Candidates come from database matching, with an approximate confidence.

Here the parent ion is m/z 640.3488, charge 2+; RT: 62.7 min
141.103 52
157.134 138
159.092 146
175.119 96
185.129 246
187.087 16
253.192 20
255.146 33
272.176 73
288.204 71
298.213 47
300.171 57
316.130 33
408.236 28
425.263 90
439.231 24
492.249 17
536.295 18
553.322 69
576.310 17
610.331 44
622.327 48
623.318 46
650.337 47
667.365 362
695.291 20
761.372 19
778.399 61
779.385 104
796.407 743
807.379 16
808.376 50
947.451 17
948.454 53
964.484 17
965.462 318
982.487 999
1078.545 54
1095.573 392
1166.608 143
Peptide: LALWENQHLR, 0.99
Mods: none | Formula: C58H90N18O15 | Monoisotopic mass: 1278.6833 Da | Mass error: -0.2 ppm | Intensity explained: 90% | Bond coverage: 9 of 9 | Order not fixed by the main ion series: none
Ion assignments: 982.487 = y7, 796.407 = y6, 1095.573 = y8, 667.365 = y5, 965.462 = y7-NH3, 185.129 = b2, 159.092 = immonium W, 1166.608 = y9, 157.134 = a2, 779.385 = y6-NH3, 175.119 = y1, 425.263 = y3, 272.176 = int(LW-CO), 288.204 = y2, 553.322 = y4, 778.399 = y6-H2O, 300.171 = int(LW), 1078.545 = y8-NH3, 298.213 = b3, 650.337 = y5-NH3, 316.130 = int(WE), 408.236 = y3-NH3, 536.295 = y4-NH3, 964.484 = y7-H2O

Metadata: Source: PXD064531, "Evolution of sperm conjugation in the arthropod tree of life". Recorded for this sample: organism: Cuerna striata; material: spermatostyles (pooled from several males); extract: SDS-PAGE gel slice, in-gel tryptic digest; fraction: gel slice 3. The enzyme used for digestion was trypsin. MS/MS acquired on Orbitrap Fusion Lumos.